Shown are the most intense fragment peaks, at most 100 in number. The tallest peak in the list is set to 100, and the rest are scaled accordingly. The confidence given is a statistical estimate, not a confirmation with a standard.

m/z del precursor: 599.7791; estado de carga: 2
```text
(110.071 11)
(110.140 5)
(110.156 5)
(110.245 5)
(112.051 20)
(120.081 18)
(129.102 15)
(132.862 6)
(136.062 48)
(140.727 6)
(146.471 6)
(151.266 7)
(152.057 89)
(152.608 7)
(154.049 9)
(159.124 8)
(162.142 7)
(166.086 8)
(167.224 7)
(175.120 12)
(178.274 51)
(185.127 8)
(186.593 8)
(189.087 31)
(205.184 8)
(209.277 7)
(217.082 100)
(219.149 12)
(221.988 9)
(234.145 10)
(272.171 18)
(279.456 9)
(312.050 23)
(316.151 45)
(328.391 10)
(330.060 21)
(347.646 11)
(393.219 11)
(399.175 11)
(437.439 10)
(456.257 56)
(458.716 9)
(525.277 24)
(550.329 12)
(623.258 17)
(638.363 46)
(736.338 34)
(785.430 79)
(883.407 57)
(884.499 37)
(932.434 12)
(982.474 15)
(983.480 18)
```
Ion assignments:
mz,ion
175.120,y_1 +R
272.171,y_2 +P
456.257,y_4 +PS
623.258,y_5 +S[+79.9663]
736.338,y_6 +L
883.407,y_7 +F
982.474,y_8 +V
217.082,b_2 +SE
316.151,b_3 +V
525.277,y_5-98
638.363,y_6-98
785.430,y_7-98
393.219,y_7-98^2
884.499,y_8-98
189.087,a_2
120.081,imm(F)
Leading candidate: SEVFLS[+79.9663]PSPR [98%]
Modified residues: phosphorylation on S6 | Chemical formula: C50H80N13O19P | Theoretical neutral mass: 1197.5431 Da | Explained intensity: 53% | Bond coverage: 7 of 9 | Measured neutral mass: 1197.544 Da

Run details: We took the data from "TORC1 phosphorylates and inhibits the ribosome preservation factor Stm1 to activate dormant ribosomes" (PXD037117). Species listed for the study: Saccharomyces cerevisiae and Homo sapiens. Experimental condition: extract: phosphopeptides (Fe(III)-IMAC enrichment). The measurements were made on Orbitrap Fusion Lumos.